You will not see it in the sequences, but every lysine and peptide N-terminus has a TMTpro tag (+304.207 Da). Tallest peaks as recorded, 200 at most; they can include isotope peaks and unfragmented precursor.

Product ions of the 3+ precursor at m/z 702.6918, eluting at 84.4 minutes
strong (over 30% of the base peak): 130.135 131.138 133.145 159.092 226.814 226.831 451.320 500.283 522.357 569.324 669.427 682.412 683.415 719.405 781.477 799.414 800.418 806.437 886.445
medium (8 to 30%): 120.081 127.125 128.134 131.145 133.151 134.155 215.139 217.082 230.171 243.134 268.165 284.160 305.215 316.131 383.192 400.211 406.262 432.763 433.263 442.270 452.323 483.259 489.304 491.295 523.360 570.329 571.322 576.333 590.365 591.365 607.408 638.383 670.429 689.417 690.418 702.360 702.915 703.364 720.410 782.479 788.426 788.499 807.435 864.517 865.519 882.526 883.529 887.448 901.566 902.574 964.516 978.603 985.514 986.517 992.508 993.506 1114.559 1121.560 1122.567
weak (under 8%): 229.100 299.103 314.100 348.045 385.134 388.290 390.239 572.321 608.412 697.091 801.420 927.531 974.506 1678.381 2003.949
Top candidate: WVESWEVSPMAPVER
How sure: confident
Competing matches: -
Mods: only the fixed ones; Theoretical neutral mass: 2105.0577 Da; Intensity explained: 48%; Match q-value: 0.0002; Precursor neutral mass: 2105.054 Da; Order not shown by the fragments: P9-M10, P12-R15
Fragment ions: 500.283: y_4, 571.322: y_5, 799.414: y_7, 400.211: y_7++, 886.445: y_8, 985.514: y_9, 1114.559: y_10, 491.295: b_1, 590.365: b_2, 719.405: b_3, 806.437: b_4, 992.508: b_5, 1121.560: b_6, 483.259: y_4-NH3, 788.426: b_4-H2O, 974.506: b_5-H2O, 964.516: a_5, 268.165: internal APV, 284.160: internal VSP, 316.131: internal SPM, 159.092: Imm-W, 305.215: cleaved tag, 127.125: tag reporter, 128.134: tag reporter, 130.135: tag reporter, 131.138: tag reporter, 131.145: tag reporter, 133.145: tag reporter, 133.151: tag reporter, 134.155: tag reporter, 572.321: y_5 13C, 591.365: b_2 13C, 720.410: b_3 13C, 800.418: y_7 13C, 801.420: y_7 13C2, 807.435: b_4 13C, 887.448: y_8 13C, 986.517: y_9 13C, 993.506: b_5 13C, 1122.567: b_6 13C
Probably co-isolated: TYLVTLESPVADDTAEQFAK, 4+, precursor 702.38. Ions: 451.320: y_1, 522.357: y_2, 569.324: b_2, 669.427: y_3, 682.412: b_3, 781.477: b_4, 882.526: b_5

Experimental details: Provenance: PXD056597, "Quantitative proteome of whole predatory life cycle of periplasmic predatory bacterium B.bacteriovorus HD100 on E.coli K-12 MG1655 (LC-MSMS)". The sample analysed here came from Bdellovibrio bacteriovorus HD100. Sample details: strain: HD100 and K-12 MG1655; material: cell pellet; genotype: wild type; medium: Ca/HEPES buffer. Digested with trypsin. Instrument: Orbitrap Fusion Lumos.